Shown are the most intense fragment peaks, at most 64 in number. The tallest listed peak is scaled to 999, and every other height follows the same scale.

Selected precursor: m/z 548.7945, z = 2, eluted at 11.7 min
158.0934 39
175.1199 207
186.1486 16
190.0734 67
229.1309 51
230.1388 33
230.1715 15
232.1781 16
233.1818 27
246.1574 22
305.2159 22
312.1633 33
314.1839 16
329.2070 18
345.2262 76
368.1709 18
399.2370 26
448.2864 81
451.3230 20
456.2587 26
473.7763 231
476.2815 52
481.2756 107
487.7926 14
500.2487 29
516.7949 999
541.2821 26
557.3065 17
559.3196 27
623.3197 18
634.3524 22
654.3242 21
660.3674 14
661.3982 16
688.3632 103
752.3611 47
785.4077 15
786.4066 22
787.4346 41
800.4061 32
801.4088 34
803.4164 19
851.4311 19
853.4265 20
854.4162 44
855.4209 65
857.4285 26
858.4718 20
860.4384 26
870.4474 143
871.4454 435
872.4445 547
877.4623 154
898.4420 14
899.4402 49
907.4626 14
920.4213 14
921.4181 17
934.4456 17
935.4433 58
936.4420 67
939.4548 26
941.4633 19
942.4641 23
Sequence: [+304.2071]-GNM[+15.9949]EVAR (good)
Modifications: a TMTpro tag on the N-terminus and oxidation on M3; Calculated monoisotopic mass: 1095.5667 Da; Error: +7.0 ppm; Matched intensity: 41%; Bond coverage: 5 of 6; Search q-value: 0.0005; Neutral mass: 1095.574 Da; Residues whose order the peaks leave open: G1-N2
Labelled peaks: 516.7949 [precursor-CH4SO 2+], 175.1199 [y1], 688.3632 [b4-CH4SO], 448.2864 [a2], 345.2262 [y3], 476.2815 [b2], 229.1309 [y2-NH3], 752.3611 [b4], 787.4346 [b5-CH4SO], 158.0934 [y1-NH3], 559.3196 [b3-CH4SO], 456.2587 [y4-H2O], 305.2159 [cleaved tag], 246.1574 [y2], 858.4718 [b6-CH4SO], 851.4311 [b5], 623.3197 [b3], 557.3065 [y5-CH4SO]

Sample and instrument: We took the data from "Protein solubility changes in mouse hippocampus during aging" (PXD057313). Sample source (organism): Mus musculus. The sample: run type: fraction series; material: hippocampus; fraction: 27. The enzyme used for digestion was trypsin. The measurements used Orbitrap Exploris 480 as the mass spectrometer and HCD for fragmentation.